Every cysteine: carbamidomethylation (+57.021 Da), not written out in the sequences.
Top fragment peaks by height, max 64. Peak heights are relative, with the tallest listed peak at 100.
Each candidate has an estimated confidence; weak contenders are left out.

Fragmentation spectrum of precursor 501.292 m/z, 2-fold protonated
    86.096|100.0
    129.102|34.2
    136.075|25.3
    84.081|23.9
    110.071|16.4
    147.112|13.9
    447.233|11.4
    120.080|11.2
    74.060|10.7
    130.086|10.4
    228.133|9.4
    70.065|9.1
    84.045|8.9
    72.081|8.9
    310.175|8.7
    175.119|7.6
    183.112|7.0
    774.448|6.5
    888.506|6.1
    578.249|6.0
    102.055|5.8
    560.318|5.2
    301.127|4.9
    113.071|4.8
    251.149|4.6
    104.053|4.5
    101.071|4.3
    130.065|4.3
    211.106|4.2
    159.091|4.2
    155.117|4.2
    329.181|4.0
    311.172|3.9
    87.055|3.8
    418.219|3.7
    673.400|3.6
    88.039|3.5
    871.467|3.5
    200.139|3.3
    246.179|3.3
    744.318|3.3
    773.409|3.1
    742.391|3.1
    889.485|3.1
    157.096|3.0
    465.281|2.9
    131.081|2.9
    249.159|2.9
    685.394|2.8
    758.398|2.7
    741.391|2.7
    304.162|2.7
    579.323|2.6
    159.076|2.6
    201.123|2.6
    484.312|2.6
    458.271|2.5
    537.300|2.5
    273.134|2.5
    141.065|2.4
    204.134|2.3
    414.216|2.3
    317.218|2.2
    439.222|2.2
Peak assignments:
Imm-T: 74.060
Imm-K-NH3: 84.081
Imm-L/I: 86.096
Imm-N: 87.055
Imm-H: 110.071
y1-H2O: 129.102
y1-NH3: 130.086
Imm-Y: 136.075
y1: 147.112
a2: 200.139
b2-NH3: 211.106
b2: 228.133
int(LH): 251.149
int(HY-CO): 273.134
int(HY): 301.127
y2: 310.175
b3-H2O: 311.172
b3: 329.181
int(LHY): 414.216
y3: 447.233
int(TLLH): 465.281
y4: 560.318
y5: 673.400
y6: 774.448
y7-NH3: 871.467
ID: INTLLHYK (confidence 0.99)
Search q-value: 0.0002
Protein's organism: Mytilus edulis
Neutral mass: 1000.569 Da

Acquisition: Organism(s): Mytilus edulis. Digestion enzyme: trypsin. The peptides were measured on Q Exactive.